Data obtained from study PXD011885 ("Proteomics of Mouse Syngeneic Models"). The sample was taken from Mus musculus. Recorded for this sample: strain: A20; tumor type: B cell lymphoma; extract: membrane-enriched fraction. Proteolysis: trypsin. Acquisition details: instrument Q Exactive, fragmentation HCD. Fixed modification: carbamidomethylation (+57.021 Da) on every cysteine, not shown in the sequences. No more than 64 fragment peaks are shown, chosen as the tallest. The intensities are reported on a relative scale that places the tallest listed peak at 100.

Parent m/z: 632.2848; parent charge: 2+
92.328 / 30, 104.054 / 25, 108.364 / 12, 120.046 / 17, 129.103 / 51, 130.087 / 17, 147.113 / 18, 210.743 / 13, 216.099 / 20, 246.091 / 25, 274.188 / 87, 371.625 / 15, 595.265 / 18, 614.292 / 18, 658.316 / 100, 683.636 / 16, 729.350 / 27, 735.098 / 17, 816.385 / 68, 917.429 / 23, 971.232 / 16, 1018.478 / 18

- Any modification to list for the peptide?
  No, none to report.

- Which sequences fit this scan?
  MNTTSAPGDDVR - 90%

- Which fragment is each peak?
  658.316 (y6), 274.188 (y2), 816.385 (y8), 729.350 (y7), 104.054 (immonium M), 246.091 (b2), 917.429 (y9), 216.099 (internal NT), 1018.478 (y10)

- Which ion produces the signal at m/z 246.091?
  At m/z 246.091 the ion is b2, which denotes the first 2 residues (MN), charge 1+.

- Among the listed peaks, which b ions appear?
  b2.